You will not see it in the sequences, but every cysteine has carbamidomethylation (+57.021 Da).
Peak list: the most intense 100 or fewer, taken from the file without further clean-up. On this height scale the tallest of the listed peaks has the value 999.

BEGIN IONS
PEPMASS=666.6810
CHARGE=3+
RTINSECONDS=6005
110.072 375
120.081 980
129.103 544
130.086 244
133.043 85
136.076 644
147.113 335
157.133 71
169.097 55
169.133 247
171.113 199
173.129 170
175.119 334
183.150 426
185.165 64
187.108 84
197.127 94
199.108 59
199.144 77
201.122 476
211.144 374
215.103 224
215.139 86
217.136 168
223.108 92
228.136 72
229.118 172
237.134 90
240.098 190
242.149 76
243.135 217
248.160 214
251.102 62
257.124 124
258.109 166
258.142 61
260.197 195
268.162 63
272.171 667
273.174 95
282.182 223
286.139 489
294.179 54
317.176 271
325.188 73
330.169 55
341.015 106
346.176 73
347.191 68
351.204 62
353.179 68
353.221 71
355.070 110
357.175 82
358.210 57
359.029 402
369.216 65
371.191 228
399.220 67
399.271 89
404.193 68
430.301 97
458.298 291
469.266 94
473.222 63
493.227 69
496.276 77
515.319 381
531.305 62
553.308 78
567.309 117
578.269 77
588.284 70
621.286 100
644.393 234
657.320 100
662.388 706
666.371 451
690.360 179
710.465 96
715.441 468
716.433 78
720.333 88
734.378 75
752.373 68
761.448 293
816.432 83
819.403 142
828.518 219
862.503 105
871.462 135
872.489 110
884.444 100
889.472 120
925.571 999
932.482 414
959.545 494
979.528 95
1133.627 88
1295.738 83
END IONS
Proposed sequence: YSLEQIMSSPTVFGPLTK
Estimated confidence: 0.99
Modifications: none; Molecular formula: C91H144N20O28S; Error: +1.6 ppm; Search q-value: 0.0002; From protein: Sterol carrier protein 2 (408904, A0A7M7H2V0); Protein positions: 196-213; Organism: Apis mellifera; Observed mass: 1997.021 Da
Fragment assignments: 120.081: F immonium, 129.103: y1-H2O+, 130.086: y1-NH3+, 136.076: Y immonium, 147.113: y1+, 223.108: a2+, 248.160: y2+, 251.102: b2+, 286.139: int. SPT, 346.176: b3-H2O+, 353.179: int. LEQ-H2O, 369.216: int. GPLT, 371.191: int. LEQ, 458.298: y4+, 493.227: b4+, 515.319: y5+, 567.309: y11++, 621.286: b5+, 662.388: y6+, 734.378: b6+, 761.448: y7+, 862.503: y8+, 959.545: y9+, 1133.627: y11+

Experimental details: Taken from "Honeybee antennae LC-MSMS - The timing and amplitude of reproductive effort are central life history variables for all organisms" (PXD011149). Species sampled: Apis mellifera. The proteins underwent trypsin digestion. Recorded on Q Exactive.